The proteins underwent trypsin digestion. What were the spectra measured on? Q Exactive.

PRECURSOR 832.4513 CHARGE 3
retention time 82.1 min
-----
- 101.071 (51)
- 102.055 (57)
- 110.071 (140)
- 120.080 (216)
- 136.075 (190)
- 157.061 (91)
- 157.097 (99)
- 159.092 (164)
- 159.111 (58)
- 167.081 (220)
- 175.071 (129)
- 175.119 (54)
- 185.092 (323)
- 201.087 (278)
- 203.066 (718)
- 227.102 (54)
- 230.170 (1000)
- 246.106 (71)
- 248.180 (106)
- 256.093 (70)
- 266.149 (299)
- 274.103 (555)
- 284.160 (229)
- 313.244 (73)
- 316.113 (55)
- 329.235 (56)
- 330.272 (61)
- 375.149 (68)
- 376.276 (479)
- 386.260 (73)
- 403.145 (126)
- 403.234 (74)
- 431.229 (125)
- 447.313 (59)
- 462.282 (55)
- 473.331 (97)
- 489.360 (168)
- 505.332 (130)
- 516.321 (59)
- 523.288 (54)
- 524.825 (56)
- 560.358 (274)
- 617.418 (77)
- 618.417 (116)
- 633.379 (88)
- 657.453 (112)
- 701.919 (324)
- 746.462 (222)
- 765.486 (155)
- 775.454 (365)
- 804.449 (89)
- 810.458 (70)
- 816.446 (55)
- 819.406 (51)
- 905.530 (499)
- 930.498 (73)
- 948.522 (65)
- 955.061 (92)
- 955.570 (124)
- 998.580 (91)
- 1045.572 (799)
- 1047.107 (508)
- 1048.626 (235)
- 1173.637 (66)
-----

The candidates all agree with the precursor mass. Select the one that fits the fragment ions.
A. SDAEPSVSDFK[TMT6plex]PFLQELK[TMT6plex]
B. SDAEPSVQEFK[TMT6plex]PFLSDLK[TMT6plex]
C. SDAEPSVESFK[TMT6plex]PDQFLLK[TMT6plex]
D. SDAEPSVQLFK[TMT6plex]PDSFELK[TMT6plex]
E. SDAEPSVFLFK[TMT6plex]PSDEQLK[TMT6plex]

SDAEPSVFLFK[TMT6plex]PSDEQLK[TMT6plex], choice E. Matches (b and y ions) = 10 for A, 11 for B, 9 for C, 10 for D and 16 for E.

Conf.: very strong
Fragment ions:
* 230.170 = intact tag
* 1045.572 = y7+
* 203.066 = b2+
* 274.103 = b3+
* 1047.107 = y14++
* 905.530 = y11++
* 376.276 = y1+
* 775.454 = y9++
* 701.919 = y8++
* 185.092 = int PS
* 266.149 = int PSV-H2O
* 201.087 = int AE
* 284.160 = int PSV
* 746.462 = y4+
* 167.081 = int PS-H2O
* 120.080 = imm(F)
* 489.360 = y2+
* 765.486 = int FLFK[TMT6plex]
* 505.332 = int FK[TMT6plex]
* 175.071 = a2+
* 403.145 = b4+
* 431.229 = int PSVF
* 955.570 = y12++ isotope
* 618.417 = int LFK[TMT6plex]
* 157.097 = int PS-CO
* 955.061 = y12++
* 998.580 = y13++
* 617.418 = y3+
* 246.106 = a3+
* 256.093 = b3-H2O+
* 375.149 = a4+
* 948.522 = y6+
* 102.055 = imm(E)
* 316.113 = int DAE
* 227.102 = int EP
* 523.288 = y7++
* 101.071 = imm(Q)